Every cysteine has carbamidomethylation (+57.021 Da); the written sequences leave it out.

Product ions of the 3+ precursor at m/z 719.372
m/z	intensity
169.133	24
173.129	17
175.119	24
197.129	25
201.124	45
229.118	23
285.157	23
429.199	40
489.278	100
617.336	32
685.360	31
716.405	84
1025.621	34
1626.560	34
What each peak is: 175.119 -> y1, 489.278 -> y5, 617.336 -> y6, 716.405 -> y7, 229.118 -> b2, 429.199 -> b4, 201.124 -> a2, 169.133 -> internal PV-28, 197.129 -> internal PV, 285.157 -> internal VQG
Top candidate: DLAEIWDNSSPVIVQGGSLR
Probability correct: 90%
Modified residues: none
Share of listed intensity explained: 78%
Cleavages seen: 6 of 19

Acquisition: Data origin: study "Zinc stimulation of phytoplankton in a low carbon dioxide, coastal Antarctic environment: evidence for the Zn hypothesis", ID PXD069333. Shipboard incubation experiments with natural coastal Antarctic phytoplankton communities tested whether zinc, iron and vitamin B12 limit growth. Seawater was amended with iron, zinc, B12, combinations, or the iron chelator desferrioxamine B, and the biomass was analysed by metaproteomics to detect zinc and iron stress proteins. Sample details: organism: marine phytoplankton community (marine metagenome); material: seawater particulate biomass on GFF filter; setting: coastal Antarctic surface ocean, shipboard incubation; treatment: unamended control. Proteins were proteolysed with trypsin. The spectra were recorded on Orbitrap Fusion.